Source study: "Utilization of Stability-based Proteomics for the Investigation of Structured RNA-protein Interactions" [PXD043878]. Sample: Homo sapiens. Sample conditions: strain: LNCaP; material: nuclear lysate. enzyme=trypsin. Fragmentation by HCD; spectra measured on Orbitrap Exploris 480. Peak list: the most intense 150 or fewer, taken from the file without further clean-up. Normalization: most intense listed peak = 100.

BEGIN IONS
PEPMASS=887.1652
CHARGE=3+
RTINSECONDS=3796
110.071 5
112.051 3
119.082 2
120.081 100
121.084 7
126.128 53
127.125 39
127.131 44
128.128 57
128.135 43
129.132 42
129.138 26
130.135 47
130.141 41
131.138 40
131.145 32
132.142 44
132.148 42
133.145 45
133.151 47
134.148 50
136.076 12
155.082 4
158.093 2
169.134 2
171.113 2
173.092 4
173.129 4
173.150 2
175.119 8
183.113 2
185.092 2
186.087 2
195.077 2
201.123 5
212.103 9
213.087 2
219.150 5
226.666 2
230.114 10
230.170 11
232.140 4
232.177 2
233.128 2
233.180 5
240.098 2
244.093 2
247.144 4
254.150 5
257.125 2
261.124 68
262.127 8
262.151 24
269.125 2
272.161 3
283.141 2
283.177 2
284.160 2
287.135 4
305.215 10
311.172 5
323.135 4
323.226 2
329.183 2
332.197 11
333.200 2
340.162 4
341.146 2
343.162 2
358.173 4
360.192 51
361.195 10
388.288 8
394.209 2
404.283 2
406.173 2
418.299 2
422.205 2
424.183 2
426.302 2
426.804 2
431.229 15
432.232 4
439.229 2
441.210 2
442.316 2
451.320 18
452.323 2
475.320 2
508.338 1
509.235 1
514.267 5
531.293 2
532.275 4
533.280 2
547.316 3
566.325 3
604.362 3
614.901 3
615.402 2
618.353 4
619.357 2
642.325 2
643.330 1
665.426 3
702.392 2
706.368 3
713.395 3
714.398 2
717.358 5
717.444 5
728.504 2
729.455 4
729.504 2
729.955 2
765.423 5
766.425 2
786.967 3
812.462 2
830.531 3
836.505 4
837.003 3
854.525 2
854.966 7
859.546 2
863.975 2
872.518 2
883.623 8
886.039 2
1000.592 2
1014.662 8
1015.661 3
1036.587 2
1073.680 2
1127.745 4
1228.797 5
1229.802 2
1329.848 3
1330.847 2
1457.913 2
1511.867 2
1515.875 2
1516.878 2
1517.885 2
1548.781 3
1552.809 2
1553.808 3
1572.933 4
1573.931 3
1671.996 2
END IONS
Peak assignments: y1 +K(+304.21) = 451.32; y2 +K(+304.21) = 883.62; y2(2+) = 442.32; y3 +M = 1014.66; y4 +L = 1127.75; y5 +T = 1228.80; y5(2+) = 614.90; y6 +T = 1329.85; y6(2+) = 665.43; y7 +Q = 1457.91; y7(2+) = 729.46; y8 +D = 1572.93; y8(2+) = 786.97; y9 +V = 1672.00; y9(2+) = 836.51; y13(2+) = 1000.59; b2 +(+42.01)-AF = 261.12; b3 +V = 360.19; b4 +A = 431.23; b5 +T = 532.28; b7 +QG = 717.36; b5-H2O = 514.27; b6-H2O = 642.33; a2 = 233.13; a3 = 332.20; int(AT-H2O) = 155.08; int(QG-CO) = 158.09; int(VA) = 171.11; int(AT) = 173.09; int(TV-CO) = 173.13; int(TV-H2O) = 183.11; int(QG) = 186.09; int(TV) = 201.12; int(TQ-H2O) = 212.10; int(FV-CO) = 219.15; int(TQ) = 230.11; int(DQ) = 244.09; int(FV) = 247.14; int(VAT-H2O) = 254.15; int(QGA) = 257.13; int(TQG-H2O) = 269.13; int(VAT) = 272.16; int(TQG) = 287.14; int(GATV) = 329.18; int(VDQ) = 343.16; int(ATQG) = 358.17; imm F = 120.08; whole tag = 305.22; reporter = 126.13; reporter = 127.13; reporter = 127.13; reporter = 128.13; reporter = 128.14; reporter = 129.13; reporter = 129.14; reporter = 130.14; reporter = 130.14; reporter = 131.14; reporter = 131.15; reporter = 132.14; reporter = 132.15; reporter = 133.15; reporter = 133.15; reporter = 134.15; imm F M+1 = 121.08; b2 M+1 = 262.13; a3 M+1 = 333.20; b3 M+1 = 361.20; b4 M+1 = 432.23; y1 M+1 = 452.32; b5 M+1 = 533.28; y5(2+) M+1 = 615.40; b6-H2O M+1 = 643.33; y7(2+) M+1 = 729.96; y9(2+) M+1 = 837.00; y3 M+1 = 1015.66; y5 M+1 = 1229.80; y6 M+1 = 1330.85; y8 M+1 = 1573.93
Possible peptides: {"(+42.01)-AFVATQGATVVDQTTLMK(+304.21)K(+304.21)": "99%"}
Elemental formula: C106[13C]14H201N25[15N]4O35S
Monoisotopic mass: 2658.4912 Da
Intensity explained: 84%
Source protein: Transformation/transcription domain-associated protein (TRRAP, Q9Y4A5)
Protein's organism: Homo sapiens